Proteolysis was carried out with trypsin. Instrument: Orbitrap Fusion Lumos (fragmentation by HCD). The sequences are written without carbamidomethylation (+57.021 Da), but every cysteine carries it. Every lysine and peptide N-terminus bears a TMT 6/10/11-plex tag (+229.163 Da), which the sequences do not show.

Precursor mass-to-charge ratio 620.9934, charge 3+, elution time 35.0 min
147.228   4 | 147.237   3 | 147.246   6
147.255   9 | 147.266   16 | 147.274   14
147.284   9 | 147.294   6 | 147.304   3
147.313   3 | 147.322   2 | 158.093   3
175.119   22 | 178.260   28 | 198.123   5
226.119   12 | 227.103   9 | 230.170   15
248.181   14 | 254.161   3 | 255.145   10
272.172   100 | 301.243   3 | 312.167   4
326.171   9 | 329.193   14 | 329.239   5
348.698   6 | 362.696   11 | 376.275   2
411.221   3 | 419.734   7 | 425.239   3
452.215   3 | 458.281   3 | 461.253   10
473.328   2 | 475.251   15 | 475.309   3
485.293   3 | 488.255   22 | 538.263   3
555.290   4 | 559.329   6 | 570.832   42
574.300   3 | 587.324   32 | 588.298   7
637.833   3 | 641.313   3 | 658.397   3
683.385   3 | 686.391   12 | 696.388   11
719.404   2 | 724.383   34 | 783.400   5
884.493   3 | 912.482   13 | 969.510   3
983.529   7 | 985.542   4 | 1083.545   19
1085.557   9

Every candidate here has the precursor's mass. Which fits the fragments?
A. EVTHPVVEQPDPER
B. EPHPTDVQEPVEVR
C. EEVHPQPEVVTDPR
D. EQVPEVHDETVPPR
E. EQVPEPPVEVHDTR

C

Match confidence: confident, 99%
Peak identities: 158.093: y(1)-NH3+; 175.119: y(1)+; 198.123: int. PQ-CO; 226.119: int. PQ; 227.103: int. PE; 230.170: intact tag; 254.161: y(2)-H2O+; 255.145: y(2)-NH3+; 272.172: y(2)+; 326.171: int. PEV; 362.696: b(4)++; 411.221: b(5)++; 425.239: int. PEVV; 452.215: int. PQPE; 475.251: b(6)++; 488.255: b(2)+; 559.329: a(3)+; 587.324: b(3)+; 588.298: b(8)++; 637.833: b(9)++; 641.313: int. PEVVTD; 696.388: a(4)+; 724.383: b(4)+; 912.482: y(8)+